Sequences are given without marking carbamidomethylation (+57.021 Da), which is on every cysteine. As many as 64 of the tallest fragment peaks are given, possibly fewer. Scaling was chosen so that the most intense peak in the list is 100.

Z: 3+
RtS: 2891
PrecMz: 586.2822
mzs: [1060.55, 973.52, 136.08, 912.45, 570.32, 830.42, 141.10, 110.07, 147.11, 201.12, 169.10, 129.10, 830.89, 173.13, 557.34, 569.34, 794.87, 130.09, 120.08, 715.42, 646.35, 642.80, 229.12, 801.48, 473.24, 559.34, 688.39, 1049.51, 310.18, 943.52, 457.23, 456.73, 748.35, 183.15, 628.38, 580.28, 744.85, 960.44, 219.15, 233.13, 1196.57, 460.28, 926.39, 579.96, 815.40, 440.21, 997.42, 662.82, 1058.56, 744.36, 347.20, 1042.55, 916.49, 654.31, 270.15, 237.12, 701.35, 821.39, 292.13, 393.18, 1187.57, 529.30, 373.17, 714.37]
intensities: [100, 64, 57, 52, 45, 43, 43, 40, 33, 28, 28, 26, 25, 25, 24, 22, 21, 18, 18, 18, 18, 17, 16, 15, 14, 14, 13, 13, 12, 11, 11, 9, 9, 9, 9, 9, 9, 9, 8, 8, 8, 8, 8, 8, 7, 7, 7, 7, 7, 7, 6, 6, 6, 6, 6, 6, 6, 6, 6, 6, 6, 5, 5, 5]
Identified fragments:
y1: 147.11
y2: 310.18
y3: 473.24
y3++: 237.12
y5: 701.35
y6: 815.40
y7: 912.45
y7++: 456.73
y8: 1049.51
y9: 1196.57
y10++: 662.82
y11++: 744.36
y12++: 794.87
b2: 169.10
b3: 270.15
b11++: 642.80
y1-H2O: 129.10
y1-NH3: 130.09
y10-NH3++: 654.31
y13-H2O++: 821.39
a2: 141.10
precursor-H2O+++: 580.28
int(TYQ): 393.18
int(PNLD): 440.21
imm(H): 110.07
imm(F): 120.08
imm(Y): 136.08
Match: PATYQFHPNLDYYK
Confidence in the match: very strong, 99%
Other contenders: none in contention
Molecular formula: C84H113N19O23 | Theoretical neutral mass: 1755.8257 Da | Share of listed intensity explained: 43% | Backbone bonds with an ion: 11 of 13 | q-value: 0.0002 | Protein match: TBC1 domain family member 5 (Tbc1d5, Q80XQ2) | Observed mass: 1755.825 Da | Order not shown by the fragments: P1-A2, L10-D11

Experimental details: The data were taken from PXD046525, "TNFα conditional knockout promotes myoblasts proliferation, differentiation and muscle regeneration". The biological source of the sample is Mus musculus. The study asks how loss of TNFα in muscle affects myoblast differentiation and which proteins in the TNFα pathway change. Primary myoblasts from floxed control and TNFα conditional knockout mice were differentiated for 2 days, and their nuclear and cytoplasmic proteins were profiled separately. Conditions of this sample: material: primary myoblasts; genotype: floxed control (Tnf flox); time: 2 days differentiation; extract: cytoplasmic protein fraction. The protein sample was treated with trypsin for digestion. Instrument = Orbitrap Exploris 480; fragmentation = HCD.